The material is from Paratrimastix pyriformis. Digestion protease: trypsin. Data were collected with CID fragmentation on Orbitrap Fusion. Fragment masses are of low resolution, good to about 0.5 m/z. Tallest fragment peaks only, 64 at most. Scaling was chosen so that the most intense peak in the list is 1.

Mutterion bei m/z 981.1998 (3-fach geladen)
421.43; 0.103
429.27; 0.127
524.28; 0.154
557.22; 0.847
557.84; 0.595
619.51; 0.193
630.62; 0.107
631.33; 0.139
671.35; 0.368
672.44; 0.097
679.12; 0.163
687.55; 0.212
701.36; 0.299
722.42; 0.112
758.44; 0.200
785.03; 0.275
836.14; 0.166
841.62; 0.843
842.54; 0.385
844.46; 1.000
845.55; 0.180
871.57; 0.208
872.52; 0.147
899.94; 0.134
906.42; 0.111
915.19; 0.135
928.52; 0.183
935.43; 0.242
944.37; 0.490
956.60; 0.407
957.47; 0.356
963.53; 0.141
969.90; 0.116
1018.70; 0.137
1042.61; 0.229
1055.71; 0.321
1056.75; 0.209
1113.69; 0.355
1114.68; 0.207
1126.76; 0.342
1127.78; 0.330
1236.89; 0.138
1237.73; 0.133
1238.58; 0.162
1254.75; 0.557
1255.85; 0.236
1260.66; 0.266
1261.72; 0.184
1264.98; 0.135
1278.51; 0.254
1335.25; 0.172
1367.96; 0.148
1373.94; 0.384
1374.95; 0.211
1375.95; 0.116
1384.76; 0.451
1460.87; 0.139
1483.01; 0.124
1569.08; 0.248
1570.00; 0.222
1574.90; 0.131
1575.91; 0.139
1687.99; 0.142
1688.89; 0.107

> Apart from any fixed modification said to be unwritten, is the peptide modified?
Yes, a TMT 6/10/11-plex tag on the N-terminus.

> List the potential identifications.
(+229.16)-GAASGQGLGNAFLSNIQAVDGIFHLVR
Probability correct: 0.99

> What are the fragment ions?
421.43 y(7)++, 429.27 b(3), 524.28 y(4), 671.35 y(5), 672.44 y(5) 13C, 687.55 b(13)++, 701.36 b(6), 758.44 b(7), 785.03 y(14)++, 841.62 y(7), 842.54 y(7) 13C, 844.46 b(16)++, 871.57 b(8), 872.52 b(8) 13C, 915.19 y(16)++, 928.52 b(9), 944.37 b(18)++, 956.60 y(8), 1042.61 b(10), 1055.71 y(9), 1056.75 y(9) 13C, 1113.69 b(11), 1114.68 b(11) 13C, 1126.76 y(10), 1254.75 y(11), 1255.85 y(11) 13C, 1260.66 b(12), 1261.72 b(12) 13C, 1278.51 b(24)++, 1367.96 y(12), 1373.94 b(13), 1374.95 b(13) 13C, 1460.87 b(14), 1574.90 b(15), 1575.91 b(15) 13C, 1687.99 b(16), 1688.89 b(16) 13C

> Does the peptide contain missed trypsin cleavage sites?
The peptide contains none.

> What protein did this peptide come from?
Obg-like ATPase 1 (PAPYR_10130, A0ABQ8U9G6), residues 117 to 143.

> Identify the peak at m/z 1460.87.
The ion b(14) accounts for m/z 1460.87: the first 14 residues (GAASGQGLGNAFLS), charge 1+.

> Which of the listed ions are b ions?
b3, b6, b7, b8, b9, b10, b11, b12, b13, b14, b15, b16, b18 and b24.